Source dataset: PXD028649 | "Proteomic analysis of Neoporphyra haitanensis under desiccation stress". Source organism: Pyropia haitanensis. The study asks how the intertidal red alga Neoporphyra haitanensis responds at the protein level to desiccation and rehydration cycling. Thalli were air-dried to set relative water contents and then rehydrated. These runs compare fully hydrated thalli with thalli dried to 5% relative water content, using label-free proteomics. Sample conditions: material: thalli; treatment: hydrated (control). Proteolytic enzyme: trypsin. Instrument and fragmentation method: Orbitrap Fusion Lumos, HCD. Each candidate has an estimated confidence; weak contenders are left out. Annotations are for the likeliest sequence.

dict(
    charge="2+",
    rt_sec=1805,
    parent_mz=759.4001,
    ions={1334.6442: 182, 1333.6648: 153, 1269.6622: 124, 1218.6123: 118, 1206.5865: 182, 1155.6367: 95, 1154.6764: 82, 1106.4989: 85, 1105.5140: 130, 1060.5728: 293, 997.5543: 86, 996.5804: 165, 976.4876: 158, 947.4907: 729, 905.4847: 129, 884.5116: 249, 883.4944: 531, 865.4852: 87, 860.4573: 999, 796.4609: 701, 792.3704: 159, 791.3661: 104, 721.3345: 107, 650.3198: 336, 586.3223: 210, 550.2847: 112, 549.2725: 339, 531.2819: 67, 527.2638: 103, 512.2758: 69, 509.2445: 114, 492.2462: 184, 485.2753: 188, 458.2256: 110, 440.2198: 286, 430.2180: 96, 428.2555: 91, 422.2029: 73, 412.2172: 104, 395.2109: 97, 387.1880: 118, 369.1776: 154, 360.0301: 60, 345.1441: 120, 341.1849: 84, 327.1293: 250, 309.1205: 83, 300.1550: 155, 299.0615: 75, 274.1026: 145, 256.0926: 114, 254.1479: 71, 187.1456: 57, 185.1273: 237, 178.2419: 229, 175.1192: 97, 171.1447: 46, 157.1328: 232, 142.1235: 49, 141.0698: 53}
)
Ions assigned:
492.2462	y4
549.2725	y5
650.3198	y6
860.4573	y8
947.4907	y9
1060.5728	y10
1333.6648	y13
185.1273	b2
300.1550	b3
458.2256	b5
485.2753	y5-CH4SO
586.3223	y6-CH4SO
796.4609	y8-CH4SO
883.4944	y9-CH4SO
996.5804	y10-CH4SO
440.2198	b5-H2O
157.1328	a2
256.0926	int. DGT-H2O
274.1026	int. DGT
345.1441	int. ADGT
387.1880	int. DGTL
Best match: IADGTLSPLTGPM(ox)TK
Confidence: 99%
Modifications: oxidation on M13
Bonds covered: 8 of 14
Neutral mass: 1516.786 Da
Order not fixed by the main ion series: I1-A2, G4-T5, P8-L9, P12-K15